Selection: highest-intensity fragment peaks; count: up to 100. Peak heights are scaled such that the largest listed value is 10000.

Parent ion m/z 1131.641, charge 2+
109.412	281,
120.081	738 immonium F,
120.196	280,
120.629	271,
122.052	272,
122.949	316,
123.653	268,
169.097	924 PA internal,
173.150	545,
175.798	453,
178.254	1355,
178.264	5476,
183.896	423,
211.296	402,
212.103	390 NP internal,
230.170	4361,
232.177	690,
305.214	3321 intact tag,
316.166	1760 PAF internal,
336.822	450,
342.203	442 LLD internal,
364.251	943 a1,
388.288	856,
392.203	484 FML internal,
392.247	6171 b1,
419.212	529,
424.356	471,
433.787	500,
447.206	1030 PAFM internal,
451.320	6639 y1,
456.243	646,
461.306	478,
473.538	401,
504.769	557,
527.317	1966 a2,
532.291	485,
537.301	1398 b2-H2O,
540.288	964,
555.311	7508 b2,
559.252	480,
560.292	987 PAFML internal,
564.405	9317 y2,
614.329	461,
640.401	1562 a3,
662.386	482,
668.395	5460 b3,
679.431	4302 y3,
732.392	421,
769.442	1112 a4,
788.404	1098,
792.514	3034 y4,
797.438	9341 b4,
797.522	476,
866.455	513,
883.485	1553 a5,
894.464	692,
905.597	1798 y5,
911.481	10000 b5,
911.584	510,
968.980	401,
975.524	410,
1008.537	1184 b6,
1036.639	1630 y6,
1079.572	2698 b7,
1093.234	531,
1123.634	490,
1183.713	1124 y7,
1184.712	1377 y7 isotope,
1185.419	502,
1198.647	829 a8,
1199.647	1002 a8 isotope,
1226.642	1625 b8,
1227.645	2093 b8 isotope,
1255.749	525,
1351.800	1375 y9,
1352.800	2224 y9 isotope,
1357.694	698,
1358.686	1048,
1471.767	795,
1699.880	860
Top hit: (tmtpro)-SYLENPAFMLLDLK(tmtpro)
Probability: 0.99
Close rivals: none
Elemental formula: C93[13C]14H170N18[15N]4O28S | Bonds covered: 13 of 13 | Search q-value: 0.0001 | Taxon: Mus musculus | Neutral mass: 2261.267 Da

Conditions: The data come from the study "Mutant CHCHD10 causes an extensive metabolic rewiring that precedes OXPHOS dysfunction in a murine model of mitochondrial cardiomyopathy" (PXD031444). Species sampled: Mus musculus. Recorded for this sample: material: heart. Proteolysis was carried out with trypsin. Instrument used: Orbitrap Fusion Lumos. Fragmentation used: HCD.